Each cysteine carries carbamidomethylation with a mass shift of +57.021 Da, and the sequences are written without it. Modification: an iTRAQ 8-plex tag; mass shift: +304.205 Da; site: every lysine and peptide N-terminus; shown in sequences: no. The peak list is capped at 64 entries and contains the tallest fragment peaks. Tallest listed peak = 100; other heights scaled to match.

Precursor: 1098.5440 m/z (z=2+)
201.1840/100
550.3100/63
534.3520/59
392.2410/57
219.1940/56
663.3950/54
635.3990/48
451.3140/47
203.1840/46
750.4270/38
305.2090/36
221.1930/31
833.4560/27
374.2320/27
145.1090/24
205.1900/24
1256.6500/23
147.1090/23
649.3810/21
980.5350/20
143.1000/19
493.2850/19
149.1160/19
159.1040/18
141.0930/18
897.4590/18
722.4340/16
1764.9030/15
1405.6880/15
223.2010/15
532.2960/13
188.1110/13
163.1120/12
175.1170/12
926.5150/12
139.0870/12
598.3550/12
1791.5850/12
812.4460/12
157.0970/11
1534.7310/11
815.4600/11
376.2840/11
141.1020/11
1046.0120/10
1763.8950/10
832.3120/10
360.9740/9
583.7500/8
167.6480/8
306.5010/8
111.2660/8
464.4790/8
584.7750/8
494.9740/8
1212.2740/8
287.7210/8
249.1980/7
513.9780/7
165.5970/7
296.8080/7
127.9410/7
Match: STGISM(+15.99)FFEYDM(+15.99)K [99%]
Modifications: oxidation on M6 and oxidation on M12
Formula: C84[13C]14H150N20[15N]2O30S2
Monoisotopic mass: 2195.0740 Da
Precursor error: -0.3 ppm
Matched intensity: 43%
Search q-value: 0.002
Ion assignments: 451.3140 is y1 | 598.3550 is y2 | 392.2410 is b1 | 493.2850 is b2 | 550.3100 is b3 | 663.3950 is b4 | 750.4270 is b5 | 897.4590 is b6 | 534.3520 is y2-CH4SO | 649.3810 is y3-CH4SO | 532.2960 is b3-H2O | 833.4560 is b6-CH4SO | 980.5350 is b7-CH4SO | 1534.7310 is b11-CH4SO | 635.3990 is a4 | 722.4340 is a5 | 305.2090 is cleaved tag

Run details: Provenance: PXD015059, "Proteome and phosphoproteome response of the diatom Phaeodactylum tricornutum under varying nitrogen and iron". The biological source of the sample is Phaeodactylum tricornutum. Conditions of this sample: material: cells. The sample was digested using trypsin. Instrument used: LTQ Orbitrap Velos.